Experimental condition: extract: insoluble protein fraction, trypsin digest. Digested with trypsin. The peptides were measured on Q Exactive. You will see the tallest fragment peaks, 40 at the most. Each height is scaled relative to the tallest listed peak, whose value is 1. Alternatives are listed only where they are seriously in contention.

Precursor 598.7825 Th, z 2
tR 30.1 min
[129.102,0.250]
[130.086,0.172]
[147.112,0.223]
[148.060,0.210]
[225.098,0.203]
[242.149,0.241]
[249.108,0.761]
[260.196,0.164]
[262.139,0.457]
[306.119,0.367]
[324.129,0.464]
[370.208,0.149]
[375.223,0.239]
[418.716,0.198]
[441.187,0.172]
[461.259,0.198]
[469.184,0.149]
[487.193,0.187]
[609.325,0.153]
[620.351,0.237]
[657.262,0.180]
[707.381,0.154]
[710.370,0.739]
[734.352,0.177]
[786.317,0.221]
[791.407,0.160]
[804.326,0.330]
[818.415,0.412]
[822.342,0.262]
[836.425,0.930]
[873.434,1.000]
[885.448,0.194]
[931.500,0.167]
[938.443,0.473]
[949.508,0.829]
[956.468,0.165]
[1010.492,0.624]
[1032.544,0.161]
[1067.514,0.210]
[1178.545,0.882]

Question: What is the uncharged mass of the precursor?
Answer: Applying (m/z − 1.00728) × 2 yields 1195.550 Da.

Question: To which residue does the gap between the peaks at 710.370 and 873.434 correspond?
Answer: A residue mass of 163.063, that of tyrosine (Y), matches the observed gap of 163.064.

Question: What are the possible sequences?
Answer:
1. EGHYTSFIDK (confidence 99%)

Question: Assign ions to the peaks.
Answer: y(1)-H2O 129.102 | y(1)-NH3 130.086 | y(1) 147.112 | y(2) 262.139 | b(3)-H2O 306.119 | b(3) 324.129 | y(3) 375.223 | b(4)-H2O 469.184 | b(4) 487.193 | y(5) 609.325 | b(6)-H2O 657.262 | y(6) 710.370 | b(7)-H2O 804.326 | b(7) 822.342 | y(7) 873.434 | y(8) 1010.492 | y(9) 1067.514

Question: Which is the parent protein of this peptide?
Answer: Uncharacterized epimerase/dehydratase SAV0553 (SAV0553, Q99W56), residues 197 to 206.

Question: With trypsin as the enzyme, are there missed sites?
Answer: No site was missed.

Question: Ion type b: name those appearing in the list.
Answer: b3, b4 and b7.